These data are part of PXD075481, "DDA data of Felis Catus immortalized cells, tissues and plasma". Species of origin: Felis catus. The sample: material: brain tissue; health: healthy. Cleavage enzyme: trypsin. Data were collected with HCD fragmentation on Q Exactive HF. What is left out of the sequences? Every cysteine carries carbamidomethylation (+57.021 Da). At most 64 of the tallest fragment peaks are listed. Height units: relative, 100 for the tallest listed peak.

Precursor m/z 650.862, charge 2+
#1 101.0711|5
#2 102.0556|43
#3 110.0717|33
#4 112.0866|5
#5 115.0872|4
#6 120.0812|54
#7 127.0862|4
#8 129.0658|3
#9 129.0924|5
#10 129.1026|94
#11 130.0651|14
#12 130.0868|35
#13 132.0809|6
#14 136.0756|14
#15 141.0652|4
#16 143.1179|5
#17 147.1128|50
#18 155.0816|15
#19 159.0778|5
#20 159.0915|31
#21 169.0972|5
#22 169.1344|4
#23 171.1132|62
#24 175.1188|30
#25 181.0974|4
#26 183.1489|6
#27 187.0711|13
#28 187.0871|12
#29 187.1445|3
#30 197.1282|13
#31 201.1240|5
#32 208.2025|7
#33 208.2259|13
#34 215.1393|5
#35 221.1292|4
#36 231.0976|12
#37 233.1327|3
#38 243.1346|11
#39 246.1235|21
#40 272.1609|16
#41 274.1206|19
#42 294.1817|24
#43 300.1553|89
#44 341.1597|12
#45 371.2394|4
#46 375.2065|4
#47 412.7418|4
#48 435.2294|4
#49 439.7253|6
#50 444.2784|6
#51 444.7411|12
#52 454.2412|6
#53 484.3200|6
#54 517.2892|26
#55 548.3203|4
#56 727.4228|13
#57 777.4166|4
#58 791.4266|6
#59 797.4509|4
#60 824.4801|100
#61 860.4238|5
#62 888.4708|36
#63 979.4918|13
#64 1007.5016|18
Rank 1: LGELPGWILM[+15.9949]R
Assignment confidence: secure, 98%
Elemental formula: C60H97N15O15S | Calculated monoisotopic mass: 1299.7009 Da | Bonds covered: 6 of 10 | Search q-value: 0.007 | Species: Felis catus | Precursor neutral mass: 1299.709 Da | Order taken from the database: L1-G2, G6-W7, I8-M10
Ion assignments:
- E immonium, 102.0556
- R-17 immonium, 112.0866
- a2, 143.1179
- W immonium, 159.0915
- b2, 171.1132
- y1, 175.1188
- a3, 272.1609
- b3, 300.1553
- internal PGW, 341.1597
- y3-64, 371.2394
- y7-64^2, 412.7418
- y7^2, 444.7411
- internal LPGW, 454.2412
- y4-64, 484.3200
- y4, 548.3203
- y6-64, 727.4228
- y6, 791.4266
- y7-64, 824.4801
- y7, 888.4708